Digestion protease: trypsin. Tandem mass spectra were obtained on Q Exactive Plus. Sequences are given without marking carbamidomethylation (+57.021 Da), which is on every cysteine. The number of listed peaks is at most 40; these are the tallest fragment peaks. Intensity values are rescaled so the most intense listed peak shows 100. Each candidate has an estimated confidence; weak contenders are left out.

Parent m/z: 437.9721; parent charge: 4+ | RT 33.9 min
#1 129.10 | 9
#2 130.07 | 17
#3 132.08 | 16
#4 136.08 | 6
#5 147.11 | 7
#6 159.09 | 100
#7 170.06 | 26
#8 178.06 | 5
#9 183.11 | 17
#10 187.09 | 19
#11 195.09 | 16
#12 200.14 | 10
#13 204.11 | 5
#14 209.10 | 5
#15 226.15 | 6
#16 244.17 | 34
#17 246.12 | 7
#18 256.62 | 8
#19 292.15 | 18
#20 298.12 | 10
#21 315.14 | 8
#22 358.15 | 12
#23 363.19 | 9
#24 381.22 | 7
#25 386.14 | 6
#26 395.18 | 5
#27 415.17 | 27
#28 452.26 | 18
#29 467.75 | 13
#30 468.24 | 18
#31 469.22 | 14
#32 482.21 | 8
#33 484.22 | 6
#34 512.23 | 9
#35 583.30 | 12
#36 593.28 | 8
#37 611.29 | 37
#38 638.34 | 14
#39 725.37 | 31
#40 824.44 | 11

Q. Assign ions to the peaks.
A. 129.10 (y1-H2O); 136.08 (Imm-Y); 147.11 (y1); 159.09 (Imm-W); 195.09 (b2); 209.10 (int. AH); 226.15 (y2-H2O); 244.17 (y2); 256.62 (b5²⁺); 315.14 (int. WQ); 358.15 (b3); 381.22 (y3); 395.18 (int. WAH); 415.17 (b4); 452.26 (y4); 467.75 (y8-H2O²⁺); 468.24 (y8-NH3²⁺); 482.21 (int. SWAH); 512.23 (b5); 583.30 (a6); 593.28 (b6-H2O); 611.29 (b6); 638.34 (y5); 725.37 (y6); 824.44 (y7)

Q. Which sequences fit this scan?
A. GHYGPVWQVSWAHPK (99%)